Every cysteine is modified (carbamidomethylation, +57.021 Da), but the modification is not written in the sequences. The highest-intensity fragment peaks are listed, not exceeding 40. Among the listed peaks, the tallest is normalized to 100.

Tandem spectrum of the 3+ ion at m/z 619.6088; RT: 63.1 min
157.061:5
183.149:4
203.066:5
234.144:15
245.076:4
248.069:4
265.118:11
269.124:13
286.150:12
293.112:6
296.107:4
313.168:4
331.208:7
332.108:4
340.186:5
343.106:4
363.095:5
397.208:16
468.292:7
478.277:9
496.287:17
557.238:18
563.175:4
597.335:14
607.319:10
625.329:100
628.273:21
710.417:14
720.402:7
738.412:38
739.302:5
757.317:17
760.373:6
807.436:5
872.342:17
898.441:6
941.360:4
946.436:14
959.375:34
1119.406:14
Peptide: ERPIEICSDEACYSK (99%)
Matched intensity: 86%
Backbone bonds with an ion: 11 of 14
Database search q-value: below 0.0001
Species: Ruegeria pomeroyi
Order taken from the database: E1-R2, P3-I4, S14-K15
Matched peaks:
SD internal 203.066
y2 234.144
DE internal 245.076
CS internal 248.069
b2-NH3 269.124
b2 286.150
b5++ 313.168
SDE internal 332.108
PIE internal 340.186
CSD internal 363.095
y3 397.208
a4 468.292
b4-H2O 478.277
b4 496.287
y4 557.238
a5 597.335
b5-H2O 607.319
b5 625.329
y5 628.273
a6 710.417
b6-H2O 720.402
b6 738.412
y6-H2O 739.302
y6 757.317
y7 872.342
b7 898.441
y8-H2O 941.360
y8 959.375
y9 1119.406

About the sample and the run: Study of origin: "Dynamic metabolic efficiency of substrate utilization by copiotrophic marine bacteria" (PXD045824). Species listed for the study: Alteromonas macleodii and Ruegeria pomeroyi DSS-3. Sample conditions: strain: DSS-3; material: cells; medium: acetate. The proteins had been digested by trypsin. Data acquired on Orbitrap Fusion.